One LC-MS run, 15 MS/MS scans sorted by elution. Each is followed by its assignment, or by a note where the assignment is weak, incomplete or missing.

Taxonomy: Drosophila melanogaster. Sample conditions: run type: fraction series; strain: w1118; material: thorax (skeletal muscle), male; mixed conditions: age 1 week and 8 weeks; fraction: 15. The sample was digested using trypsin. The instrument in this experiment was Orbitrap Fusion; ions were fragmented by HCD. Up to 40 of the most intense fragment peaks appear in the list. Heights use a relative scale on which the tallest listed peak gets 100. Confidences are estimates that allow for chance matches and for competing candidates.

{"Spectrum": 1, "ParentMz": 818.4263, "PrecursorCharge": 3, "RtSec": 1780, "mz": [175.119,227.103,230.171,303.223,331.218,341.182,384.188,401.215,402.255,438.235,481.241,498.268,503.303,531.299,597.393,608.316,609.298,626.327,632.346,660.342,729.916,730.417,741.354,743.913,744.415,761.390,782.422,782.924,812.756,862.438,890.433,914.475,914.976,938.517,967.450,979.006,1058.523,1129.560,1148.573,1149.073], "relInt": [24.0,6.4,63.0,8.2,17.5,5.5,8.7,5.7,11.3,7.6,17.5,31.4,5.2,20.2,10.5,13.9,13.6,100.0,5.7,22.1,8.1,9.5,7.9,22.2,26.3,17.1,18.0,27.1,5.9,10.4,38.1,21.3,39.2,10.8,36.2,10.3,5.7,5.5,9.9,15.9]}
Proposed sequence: [+229.1629]-TAEETEPAAK[+229.1629]PEDQPPER, 0.99
Modifications: a TMT 6/10/11-plex tag on the N-terminus and a TMT 6/10/11-plex tag on K10 | Matched intensity: 90% | Observed mass: 2452.257 Da | Order not fixed by the main ion series: P7-A8, P11-E12, P16-E17
Ion assignments:
175.12: y1
227.10: int. EP
230.17: intact tag
303.22: a1
331.22: b1
384.19: y3-NH3
401.22: y3
402.26: b2
481.24: y4-NH3
498.27: y4
503.30: a3
531.30: b3
597.39: int. PAAK[+229.1629]
608.32: y5-H2O
609.30: y5-NH3
626.33: y5
632.35: a4
660.34: b4
741.35: y6
743.91: b10 2+
744.42: b10 2+ M+1
761.39: b5
782.42: y12 2+
782.92: y12 2+ M+1
812.76: precursor-NH3 3+
862.44: a6
890.43: b6
914.48: b13 2+
914.98: b13 2+ M+1
967.45: y8
1058.52: b8
1129.56: b9

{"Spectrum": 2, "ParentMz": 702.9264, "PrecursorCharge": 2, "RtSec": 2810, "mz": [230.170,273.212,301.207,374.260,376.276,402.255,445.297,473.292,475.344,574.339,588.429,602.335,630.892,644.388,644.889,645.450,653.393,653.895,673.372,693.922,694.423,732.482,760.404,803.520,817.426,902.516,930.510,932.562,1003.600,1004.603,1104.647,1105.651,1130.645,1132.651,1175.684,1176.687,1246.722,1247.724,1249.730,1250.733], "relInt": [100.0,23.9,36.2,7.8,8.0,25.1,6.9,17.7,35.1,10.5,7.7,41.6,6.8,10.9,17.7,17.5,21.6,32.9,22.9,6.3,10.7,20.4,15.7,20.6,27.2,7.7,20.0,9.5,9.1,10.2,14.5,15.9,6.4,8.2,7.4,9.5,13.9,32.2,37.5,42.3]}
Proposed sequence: [+229.1629]-ATAEASGIK[+229.1629]V, 0.99
Modifications: a TMT 6/10/11-plex tag on the N-terminus and a TMT 6/10/11-plex tag on K9 | Matched intensity: 68% | Protein match: Ejaculatory bulb-specific protein 3 (EbpIII, Q9W1C9) | Residues: 117-126 | Observed mass: 1403.838 Da | Order not fixed by the main ion series: none
Ion assignments:
230.17: intact tag
273.21: a1
301.21: b1
374.26: a2
402.26: b2
445.30: a3
473.29: b3
475.34: y2
574.34: a4
588.43: y3
602.34: b4
644.39: b9 2+
645.45: y4
673.37: b5
693.92: precursor-H2O 2+
732.48: y5
760.40: b6
803.52: y6
817.43: b7
902.52: a8
930.51: b8
932.56: y7
1003.60: y8
1004.60: y8 M+1
1104.65: y9
1105.65: y9 M+1

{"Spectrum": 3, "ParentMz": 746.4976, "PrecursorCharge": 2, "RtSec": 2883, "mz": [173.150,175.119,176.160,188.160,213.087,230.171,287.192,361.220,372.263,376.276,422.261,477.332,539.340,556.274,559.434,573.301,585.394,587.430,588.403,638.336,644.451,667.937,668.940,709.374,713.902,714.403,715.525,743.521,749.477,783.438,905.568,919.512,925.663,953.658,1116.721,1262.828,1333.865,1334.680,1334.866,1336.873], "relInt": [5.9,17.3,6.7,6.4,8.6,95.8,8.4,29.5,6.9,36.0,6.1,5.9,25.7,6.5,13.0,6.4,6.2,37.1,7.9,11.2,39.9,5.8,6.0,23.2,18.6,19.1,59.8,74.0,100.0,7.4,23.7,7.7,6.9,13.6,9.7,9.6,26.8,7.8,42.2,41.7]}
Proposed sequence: [+229.1629]-K[+229.1629]GVPLYK[+229.1629], 0.99
Modifications: a TMT 6/10/11-plex tag on the N-terminus, a TMT 6/10/11-plex tag on K1 and a TMT 6/10/11-plex tag on K7 | Matched intensity: 61% | Protein match: Enolase (Eno, P15007) | Residues: 193-199 | Observed mass: 1490.981 Da | Order not fixed by the main ion series: P4-L5
Ion assignments:
230.17: intact tag
376.28: y1
477.33: b5 2+
539.34: y2
559.43: a1
587.43: b1
644.45: b2
715.53: a3
743.52: b3
749.48: y4
905.57: y6
925.66: a5
953.66: b5
1116.72: b6

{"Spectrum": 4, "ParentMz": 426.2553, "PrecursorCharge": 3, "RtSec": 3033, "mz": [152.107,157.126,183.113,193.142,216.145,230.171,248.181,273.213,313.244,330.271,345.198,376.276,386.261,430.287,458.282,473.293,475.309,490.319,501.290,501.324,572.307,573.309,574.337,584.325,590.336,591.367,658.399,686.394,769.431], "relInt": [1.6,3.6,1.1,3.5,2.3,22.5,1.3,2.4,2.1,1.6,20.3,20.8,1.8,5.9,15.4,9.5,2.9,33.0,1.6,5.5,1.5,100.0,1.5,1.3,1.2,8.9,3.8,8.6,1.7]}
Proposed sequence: [+229.1629]-DLDLTNK[+229.1629], 0.99
Modifications: a TMT 6/10/11-plex tag on the N-terminus and a TMT 6/10/11-plex tag on K7 | Matched intensity: 88% | Observed mass: 1275.744 Da | Order not fixed by the main ion series: none
Ion assignments:
230.17: intact tag
345.20: b1
376.28: y1
430.29: a2
458.28: b2
473.29: y2-NH3
490.32: y2
573.31: b3
574.34: y3-NH3
591.37: y3
658.40: a4
686.39: b4
769.43: b5-H2O

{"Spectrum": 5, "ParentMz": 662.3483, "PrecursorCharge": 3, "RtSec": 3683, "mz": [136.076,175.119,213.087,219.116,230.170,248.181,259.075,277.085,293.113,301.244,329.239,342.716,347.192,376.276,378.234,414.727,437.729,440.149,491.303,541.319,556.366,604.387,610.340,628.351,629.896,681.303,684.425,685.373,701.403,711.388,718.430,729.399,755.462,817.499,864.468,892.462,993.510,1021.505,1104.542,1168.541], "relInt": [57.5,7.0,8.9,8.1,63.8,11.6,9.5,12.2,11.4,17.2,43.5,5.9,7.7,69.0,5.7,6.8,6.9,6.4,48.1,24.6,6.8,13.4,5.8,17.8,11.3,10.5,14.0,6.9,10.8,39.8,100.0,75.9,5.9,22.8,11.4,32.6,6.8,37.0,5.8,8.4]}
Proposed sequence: [+229.1629]-VPDSTYEM[+15.9949]VGGLDK[+229.1629], 0.99
Modifications: a TMT 6/10/11-plex tag on the N-terminus, oxidation on M8 and a TMT 6/10/11-plex tag on K14 | Matched intensity: 87% | Observed mass: 1984.023 Da | Order not fixed by the main ion series: P2-D3
Ion assignments:
136.08: immonium Y
213.09: int. PD
230.17: intact tag
259.08: int. EM[+15.9949]-H2O
277.09: int. EM[+15.9949]
293.11: int. YE
301.24: a1
329.24: b1
376.28: y1
440.15: int. YEM[+15.9949]
491.30: y2
541.32: b3
604.39: y3
610.34: b4-H2O
628.35: b4
701.40: y5-NH3
711.39: b5-H2O
718.43: y5
729.40: b5
817.50: y6
864.47: a6
892.46: b6
993.51: a7
1021.51: b7
1104.54: b8-CH4SO
1168.54: b8

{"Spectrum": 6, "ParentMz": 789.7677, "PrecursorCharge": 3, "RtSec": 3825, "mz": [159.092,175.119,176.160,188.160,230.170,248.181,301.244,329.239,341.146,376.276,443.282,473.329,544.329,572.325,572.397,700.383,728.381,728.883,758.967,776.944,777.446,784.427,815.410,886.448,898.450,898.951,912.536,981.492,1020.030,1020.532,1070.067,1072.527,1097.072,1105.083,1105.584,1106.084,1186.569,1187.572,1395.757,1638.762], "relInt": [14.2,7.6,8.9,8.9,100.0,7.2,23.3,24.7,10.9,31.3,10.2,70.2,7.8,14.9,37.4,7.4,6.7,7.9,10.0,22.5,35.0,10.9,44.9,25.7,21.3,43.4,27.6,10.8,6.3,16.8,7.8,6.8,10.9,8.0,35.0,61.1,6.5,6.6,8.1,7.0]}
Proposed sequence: [+229.1629]-VNEQDAWNLRPQDVPK[+229.1629], 0.99
Modifications: a TMT 6/10/11-plex tag on the N-terminus and a TMT 6/10/11-plex tag on K16 | Matched intensity: 74% | Protein match: RH26533p (Dmel\CG31769, Q8SZK5) | Residues: 165-180 | Observed mass: 2366.281 Da | Order not fixed by the main ion series: L9-R10, P11-D13
Ion assignments:
159.09: immonium W
230.17: intact tag
301.24: a1
329.24: b1
341.15: int. PQD
376.28: y1
443.28: b2
473.33: y2
544.33: a3
572.33: b3
572.40: y3
700.38: b4
728.38: b10 2+
728.88: b10 2+ M+1
776.94: y11 2+
777.45: y11 2+ M+1
815.41: b5
886.45: b6
898.45: b13 2+
898.95: b13 2+ M+1
912.54: y6
1020.03: y15 2+
1072.53: b7
1186.57: b8
1187.57: b8 M+1

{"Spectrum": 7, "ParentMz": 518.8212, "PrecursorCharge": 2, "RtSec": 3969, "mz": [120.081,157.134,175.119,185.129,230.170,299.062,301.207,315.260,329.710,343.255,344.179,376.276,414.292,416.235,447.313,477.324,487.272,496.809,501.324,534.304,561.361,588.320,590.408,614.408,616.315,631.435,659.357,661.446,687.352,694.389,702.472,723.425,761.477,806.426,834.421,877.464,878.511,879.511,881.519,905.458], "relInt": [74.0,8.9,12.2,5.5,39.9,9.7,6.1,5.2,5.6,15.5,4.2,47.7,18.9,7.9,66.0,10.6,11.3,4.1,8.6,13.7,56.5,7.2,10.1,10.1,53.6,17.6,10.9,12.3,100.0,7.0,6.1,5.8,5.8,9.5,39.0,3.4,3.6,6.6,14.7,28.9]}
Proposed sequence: [+229.1629]-IGTIFTR, 0.80; [+229.1629]-ILSAFTR, 0.15
The evidence is split between these peptides.
Observed mass: 1035.628 Da
Ion assignments, assuming the first:
120.08: immonium F
175.12: y1
230.17: intact tag
315.26: a1
343.26: b1
501.32: b3
614.41: b4
694.39: y6
761.48: b5

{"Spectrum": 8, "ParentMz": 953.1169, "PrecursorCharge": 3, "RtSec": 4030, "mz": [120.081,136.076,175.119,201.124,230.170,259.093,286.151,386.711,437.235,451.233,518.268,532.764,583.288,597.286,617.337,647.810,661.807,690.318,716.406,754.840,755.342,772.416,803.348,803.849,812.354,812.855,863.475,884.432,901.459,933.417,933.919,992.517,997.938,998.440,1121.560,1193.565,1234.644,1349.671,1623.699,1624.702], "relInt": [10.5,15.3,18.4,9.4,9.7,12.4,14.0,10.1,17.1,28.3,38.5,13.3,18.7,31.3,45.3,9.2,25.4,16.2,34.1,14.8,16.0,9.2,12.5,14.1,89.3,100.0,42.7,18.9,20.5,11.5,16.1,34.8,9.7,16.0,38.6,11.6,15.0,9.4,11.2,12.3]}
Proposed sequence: [+229.1629]-RQEEEYEEGEDIEEFVVSQQR, 0.99
Modifications: a TMT 6/10/11-plex tag on the N-terminus | Matched intensity: 94% | Protein match: Titin (sls, Q9I7U4) | Residues: 16180-16200 | Observed mass: 2856.329 Da | Order not fixed by the main ion series: R1-E4, S18-Q20
Ion assignments:
120.08: immonium F
136.08: immonium Y
175.12: y1
230.17: intact tag
259.09: int. EE
286.15: y2-NH3
386.71: b4 2+
451.23: b5 2+
518.27: y4
532.76: b6 2+
597.29: b7 2+
617.34: y5
661.81: b8 2+
690.32: b9 2+
716.41: y6
754.84: b10 2+
755.34: b10 2+ M+1
772.42: b4
803.35: b11-H2O 2+
803.85: b11-H2O 2+ M+1
812.35: b11 2+
812.86: b11 2+ M+1
863.48: y7
884.43: b5-NH3
901.46: b5
933.42: b13 2+
933.92: b13 2+ M+1
992.52: y8
997.94: b14 2+
998.44: b14 2+ M+1
1121.56: y9
1193.57: b7
1234.64: y10
1349.67: y11
1623.70: b11
1624.70: b11 M+1

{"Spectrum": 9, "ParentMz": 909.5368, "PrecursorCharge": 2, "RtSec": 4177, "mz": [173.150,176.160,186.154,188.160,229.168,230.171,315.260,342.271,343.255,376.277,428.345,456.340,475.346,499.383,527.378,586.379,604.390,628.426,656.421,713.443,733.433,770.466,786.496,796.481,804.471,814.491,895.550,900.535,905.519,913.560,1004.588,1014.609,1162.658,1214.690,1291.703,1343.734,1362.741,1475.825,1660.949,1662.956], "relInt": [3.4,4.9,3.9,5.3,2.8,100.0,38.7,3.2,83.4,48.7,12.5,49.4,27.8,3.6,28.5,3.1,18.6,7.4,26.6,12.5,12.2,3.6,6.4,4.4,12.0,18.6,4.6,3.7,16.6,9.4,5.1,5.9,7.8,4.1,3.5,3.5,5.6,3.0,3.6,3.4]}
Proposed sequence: [+229.1629]-LIAEGTVTAEEVK[+229.1629], 0.99
Modifications: a TMT 6/10/11-plex tag on the N-terminus and a TMT 6/10/11-plex tag on K13 | Matched intensity: 95% | Protein match: 2-oxoglutarate dehydrogenase, mitochondrial (Ogdh1, A8JNU6) | Residues: 538-550 | Observed mass: 1817.059 Da | Order not fixed by the main ion series: none
Ion assignments:
230.17: intact tag
315.26: a1
343.26: b1
376.28: y1
428.35: a2
456.34: b2
475.35: y2
499.38: a3
527.38: b3
586.38: y3-H2O
604.39: y3
628.43: a4
656.42: b4
713.44: b5
733.43: y4
786.50: a6
796.48: b6-H2O
804.47: y5
814.49: b6
895.55: b7-H2O
900.54: precursor-H2O 2+
905.52: y6
913.56: b7
1004.59: y7
1014.61: b8
1162.66: y9
1214.69: b10
1291.70: y10
1343.73: b11
1362.74: y11
1475.83: y12

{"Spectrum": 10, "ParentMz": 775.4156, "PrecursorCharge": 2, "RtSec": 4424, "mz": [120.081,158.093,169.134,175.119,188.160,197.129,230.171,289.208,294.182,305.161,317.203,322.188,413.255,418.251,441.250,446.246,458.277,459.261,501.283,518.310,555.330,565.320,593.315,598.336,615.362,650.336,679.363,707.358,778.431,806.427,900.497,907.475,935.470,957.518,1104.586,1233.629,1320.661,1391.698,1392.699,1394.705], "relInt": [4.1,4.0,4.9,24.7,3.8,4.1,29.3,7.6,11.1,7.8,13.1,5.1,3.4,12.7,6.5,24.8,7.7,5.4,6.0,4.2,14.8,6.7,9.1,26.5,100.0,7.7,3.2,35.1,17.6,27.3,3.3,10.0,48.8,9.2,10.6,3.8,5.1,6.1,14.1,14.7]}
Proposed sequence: [+229.1629]-SEFGGVEPPVFR, 0.99
Modifications: a TMT 6/10/11-plex tag on the N-terminus | Matched intensity: 87% | Protein match: Angiotensin-converting enzyme-related protein (Acer, Q9VLJ6) | Residues: 482-493 | Observed mass: 1548.817 Da | Order not fixed by the main ion series: P9-V10
Ion assignments:
120.08: immonium F
158.09: y1-NH3
169.13: int. PV-CO
175.12: y1
197.13: int. PV
230.17: intact tag
289.21: a1
294.18: int. PPV
305.16: y2-NH3
317.20: b1
322.19: y2
418.25: a2
441.25: int. PPVF
446.25: b2
501.28: y4-NH3
518.31: y4
565.32: a3
593.32: b3
598.34: y5-NH3
615.36: y5
650.34: b4
679.36: a5
707.36: b5
778.43: a6
806.43: b6
900.50: y8
907.48: a7
935.47: b7
957.52: y9
1104.59: y10
1233.63: y11

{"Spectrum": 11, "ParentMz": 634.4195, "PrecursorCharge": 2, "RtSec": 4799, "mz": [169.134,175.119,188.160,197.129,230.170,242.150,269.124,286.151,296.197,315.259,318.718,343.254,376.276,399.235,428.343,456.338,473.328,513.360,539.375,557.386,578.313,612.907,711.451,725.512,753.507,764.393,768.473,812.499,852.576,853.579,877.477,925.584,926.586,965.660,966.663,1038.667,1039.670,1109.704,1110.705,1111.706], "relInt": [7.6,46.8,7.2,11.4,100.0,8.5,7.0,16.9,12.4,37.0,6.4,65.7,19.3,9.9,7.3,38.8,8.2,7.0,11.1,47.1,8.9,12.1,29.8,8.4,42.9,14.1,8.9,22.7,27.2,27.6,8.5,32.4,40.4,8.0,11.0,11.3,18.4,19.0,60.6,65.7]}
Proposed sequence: [+229.1629]-LITPVVLQR, 0.99
Modifications: a TMT 6/10/11-plex tag on the N-terminus | Matched intensity: 65% | Observed mass: 1266.824 Da | Order not fixed by the main ion series: P4-V5
Ion assignments:
169.13: int. PV-CO
175.12: y1
197.13: int. PV
230.17: intact tag
242.15: int. LQ
286.15: y2-NH3
296.20: int. PVV
315.26: a1
343.25: b1
399.24: y3-NH3
428.34: a2
456.34: b2
539.38: b3-H2O
557.39: b3
711.45: y6
725.51: a5
753.51: b5
812.50: y7
852.58: b6
853.58: b6 M+1
925.58: y8
965.66: b7

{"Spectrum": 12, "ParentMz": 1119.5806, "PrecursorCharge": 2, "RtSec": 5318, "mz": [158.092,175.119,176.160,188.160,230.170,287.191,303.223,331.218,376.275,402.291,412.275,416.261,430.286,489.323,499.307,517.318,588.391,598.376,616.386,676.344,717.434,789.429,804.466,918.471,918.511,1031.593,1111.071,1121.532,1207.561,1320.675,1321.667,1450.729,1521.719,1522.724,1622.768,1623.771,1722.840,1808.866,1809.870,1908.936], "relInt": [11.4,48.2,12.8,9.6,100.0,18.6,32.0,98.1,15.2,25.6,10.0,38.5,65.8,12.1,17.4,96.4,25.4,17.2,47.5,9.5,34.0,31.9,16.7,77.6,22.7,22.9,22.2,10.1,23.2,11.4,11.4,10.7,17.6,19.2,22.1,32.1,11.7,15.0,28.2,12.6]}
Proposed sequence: [+229.1629]-TVSVTSNLSSDELMEQLR, 0.99
Modifications: a TMT 6/10/11-plex tag on the N-terminus | Matched intensity: 90% | Protein match: Copper transport protein ATOX1 (Atox1, M9PD88) | Residues: 41-58 | Observed mass: 2237.147 Da | Order not fixed by the main ion series: S9-D11, M14-E15, Q16-L17
Ion assignments:
158.09: y1-NH3
175.12: y1
230.17: intact tag
303.22: a1
331.22: b1
402.29: a2
412.28: b2-H2O
416.26: y3
430.29: b2
489.32: a3
499.31: b3-H2O
517.32: b3
588.39: a4
598.38: b4-H2O
616.39: b4
676.34: y5
717.43: b5
789.43: y6
804.47: b6
918.47: y7
918.51: b7
1031.59: b8
1111.07: precursor-NH3 2+
1207.56: y10
1320.68: b11
1521.72: y13
1522.72: y13 M+1
1622.77: y14
1623.77: y14 M+1
1808.87: y16
1809.87: y16 M+1

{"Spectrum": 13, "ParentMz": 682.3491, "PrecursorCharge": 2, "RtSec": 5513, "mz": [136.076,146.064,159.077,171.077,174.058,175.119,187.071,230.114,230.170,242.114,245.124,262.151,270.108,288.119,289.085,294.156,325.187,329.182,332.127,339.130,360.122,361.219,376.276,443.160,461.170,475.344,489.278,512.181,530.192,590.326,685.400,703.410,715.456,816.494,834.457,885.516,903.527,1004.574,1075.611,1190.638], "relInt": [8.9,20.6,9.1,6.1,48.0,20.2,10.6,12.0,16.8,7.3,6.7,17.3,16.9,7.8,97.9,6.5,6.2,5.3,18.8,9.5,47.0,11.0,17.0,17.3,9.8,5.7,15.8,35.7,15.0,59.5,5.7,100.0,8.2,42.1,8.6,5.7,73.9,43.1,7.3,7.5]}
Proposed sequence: [+42.0106]-MDATSIITQVSR, 0.99
Modifications: acetylation on the N-terminus | Matched intensity: 85% | Protein match: Phosphatase Herzog (hzg, M9PFN0) | Residues: 1-12 | Observed mass: 1362.684 Da | Order not fixed by the main ion series: none
Ion assignments:
146.06: a1
159.08: int. DA-CO
174.06: b1
175.12: y1
187.07: int. DA
230.11: int. TQ
245.12: y2-NH3
262.15: y2
270.11: int. DAT-H2O
288.12: int. DAT
289.09: b2
329.18: int. TQV
332.13: a3
360.12: b3
361.22: y3
443.16: b4-H2O
461.17: b4
489.28: y4
530.19: b5-H2O
590.33: y5
685.40: y6-H2O
703.41: y6
816.49: y7
885.52: y8-H2O
903.53: y8
1004.57: y9
1075.61: y10
1190.64: y11

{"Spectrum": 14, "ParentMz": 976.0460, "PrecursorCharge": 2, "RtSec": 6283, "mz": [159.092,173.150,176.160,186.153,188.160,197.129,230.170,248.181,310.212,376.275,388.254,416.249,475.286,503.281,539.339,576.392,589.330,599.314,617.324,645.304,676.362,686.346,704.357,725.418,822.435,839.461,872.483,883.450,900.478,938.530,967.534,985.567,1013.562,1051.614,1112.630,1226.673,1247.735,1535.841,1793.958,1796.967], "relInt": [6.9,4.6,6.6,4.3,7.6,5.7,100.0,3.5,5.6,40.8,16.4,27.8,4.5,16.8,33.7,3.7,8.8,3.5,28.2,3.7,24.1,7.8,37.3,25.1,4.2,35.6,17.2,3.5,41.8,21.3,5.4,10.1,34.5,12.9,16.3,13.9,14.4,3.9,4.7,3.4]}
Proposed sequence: [+229.1629]-WSNSPVIVNWYK[+229.1629], 0.99
Modifications: a TMT 6/10/11-plex tag on the N-terminus and a TMT 6/10/11-plex tag on K12 | Matched intensity: 94% | Protein match: Terribly reduced optic lobes, isoform BD (trol, A0ACD4DAU3) | Residues: 2710-2721 | Observed mass: 1950.077 Da | Order not fixed by the main ion series: P5-V6
Ion assignments:
159.09: immonium W
197.13: int. PV
230.17: intact tag
310.21: int. PVI
376.28: y1
388.25: a1
416.25: b1
475.29: a2
503.28: b2
539.34: y2
589.33: a3
599.31: b3-H2O
617.32: b3
676.36: a4
686.35: b4-H2O
704.36: b4
725.42: y3
822.44: y4-NH3
839.46: y4
872.48: a6
883.45: b6-NH3
900.48: b6
938.53: y5
967.53: precursor-NH3 2+
985.57: a7
1013.56: b7
1051.61: y6
1112.63: b8
1226.67: b9
1247.74: y8
1535.84: y11

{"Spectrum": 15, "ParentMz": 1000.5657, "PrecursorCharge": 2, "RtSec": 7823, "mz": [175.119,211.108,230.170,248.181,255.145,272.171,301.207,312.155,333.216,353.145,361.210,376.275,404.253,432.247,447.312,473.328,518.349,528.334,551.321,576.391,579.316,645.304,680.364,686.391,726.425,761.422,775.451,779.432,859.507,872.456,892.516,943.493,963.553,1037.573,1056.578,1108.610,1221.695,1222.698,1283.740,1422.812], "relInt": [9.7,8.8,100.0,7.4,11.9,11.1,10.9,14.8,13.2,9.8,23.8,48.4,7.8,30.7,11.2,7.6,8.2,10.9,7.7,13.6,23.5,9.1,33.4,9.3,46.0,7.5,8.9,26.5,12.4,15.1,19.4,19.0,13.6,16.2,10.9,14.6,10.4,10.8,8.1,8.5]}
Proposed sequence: [+229.1629]-MAFTVIAPVDLNLNPR, 0.99
Modifications: a TMT 6/10/11-plex tag on the N-terminus | Matched intensity: 66% | Protein match: LD44267p (Dmel\CG1105, Q9VI53) | Residues: 144-159 | Observed mass: 1999.117 Da | Order not fixed by the main ion series: P8-D10, L11-N14
Ion assignments:
175.12: y1
230.17: intact tag
255.15: y2-NH3
272.17: y2
312.16: int. PVD
333.22: a1
361.21: b1
404.25: a2
432.25: b2
551.32: a3
579.32: b3
680.36: b4
726.43: y6
761.42: b5-H2O
779.43: b5
892.52: b6
963.55: b7
1037.57: y9
1108.61: y10
1221.70: y11
1222.70: y11 M+1